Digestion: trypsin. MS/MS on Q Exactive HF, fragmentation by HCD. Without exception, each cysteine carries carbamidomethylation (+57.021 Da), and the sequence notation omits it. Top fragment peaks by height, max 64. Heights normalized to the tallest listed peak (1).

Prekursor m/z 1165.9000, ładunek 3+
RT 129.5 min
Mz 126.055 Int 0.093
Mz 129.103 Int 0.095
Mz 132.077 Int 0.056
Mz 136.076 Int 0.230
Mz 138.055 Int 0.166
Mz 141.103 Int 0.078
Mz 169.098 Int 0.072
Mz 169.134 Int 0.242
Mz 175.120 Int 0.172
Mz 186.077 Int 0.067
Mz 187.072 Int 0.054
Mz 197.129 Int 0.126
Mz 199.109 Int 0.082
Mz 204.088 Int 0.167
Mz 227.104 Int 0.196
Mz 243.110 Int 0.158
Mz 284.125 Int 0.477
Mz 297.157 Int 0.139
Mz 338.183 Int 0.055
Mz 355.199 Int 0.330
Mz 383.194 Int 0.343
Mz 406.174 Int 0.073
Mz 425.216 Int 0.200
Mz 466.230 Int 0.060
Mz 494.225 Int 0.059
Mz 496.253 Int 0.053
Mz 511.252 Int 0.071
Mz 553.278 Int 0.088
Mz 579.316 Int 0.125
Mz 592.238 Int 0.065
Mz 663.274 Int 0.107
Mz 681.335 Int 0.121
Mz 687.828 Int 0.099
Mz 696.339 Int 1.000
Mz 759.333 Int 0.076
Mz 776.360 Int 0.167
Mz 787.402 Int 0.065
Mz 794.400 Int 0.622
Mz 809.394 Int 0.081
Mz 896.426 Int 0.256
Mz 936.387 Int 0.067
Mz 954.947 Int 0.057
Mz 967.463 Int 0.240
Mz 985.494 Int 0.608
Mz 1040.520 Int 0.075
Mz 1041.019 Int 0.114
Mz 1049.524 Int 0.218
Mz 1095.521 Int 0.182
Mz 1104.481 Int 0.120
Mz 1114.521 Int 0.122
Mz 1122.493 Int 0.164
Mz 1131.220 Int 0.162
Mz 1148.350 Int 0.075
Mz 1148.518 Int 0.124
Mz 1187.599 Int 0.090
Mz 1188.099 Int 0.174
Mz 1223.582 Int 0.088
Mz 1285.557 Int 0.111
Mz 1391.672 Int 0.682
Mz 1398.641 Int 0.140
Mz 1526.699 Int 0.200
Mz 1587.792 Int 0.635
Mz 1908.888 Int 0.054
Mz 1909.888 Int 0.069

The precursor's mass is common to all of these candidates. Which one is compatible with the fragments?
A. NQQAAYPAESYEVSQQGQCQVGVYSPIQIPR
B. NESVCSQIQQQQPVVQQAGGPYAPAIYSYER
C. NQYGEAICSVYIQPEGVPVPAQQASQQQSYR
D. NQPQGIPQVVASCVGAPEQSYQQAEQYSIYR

C, namely NQYGEAICSVYIQPEGVPVPAQQASQQQSYR. Matches among the b and y ions: 2 for A, 1 for B, 28 for C and 3 for D.

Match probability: 0.99
What each peak is: 696.339 = y12(2+) | 1391.672 = y12 | 1587.792 = y14 | 794.400 = y14(2+) | 985.494 = y18(2+) | 284.125 = internal PEG | 383.194 = internal PEGV | 896.426 = y7 | 169.134 = internal VP-CO | 967.463 = y8 | 136.076 = Y immonium | 1049.524 = y19(2+) | 425.216 = y3 | 1526.699 = b13 | 227.104 = internal PE | 1095.521 = y9 | 1188.099 = y21(2+) iso1 | 175.120 = y1 | 776.360 = b7 | 1122.493 = b10 | 243.110 = b2 | 1398.641 = b12 | 297.157 = internal PAQ | 197.129 = internal VP | 579.316 = internal PEGVPV | 681.335 = y5 | 1104.481 = b10-H2O | 1041.019 = y19-NH3(2+) | 1285.557 = b11 | 663.274 = b6 | 687.828 = y12-NH3(2+) | 1187.599 = y21(2+) | 1223.582 = y10 | 553.278 = y4 | 199.109 = internal PE-CO | 809.394 = y6 | 141.103 = internal PA-CO | 759.333 = b7-NH3 | 1040.520 = y19-H2O(2+) | 406.174 = b3 | 169.098 = internal PA | 1909.888 = b17 iso1 | 936.387 = b8 | 592.238 = b5 | 338.183 = y2 | 187.072 = internal GE | 1908.888 = b17 | 496.253 = internal PAQQA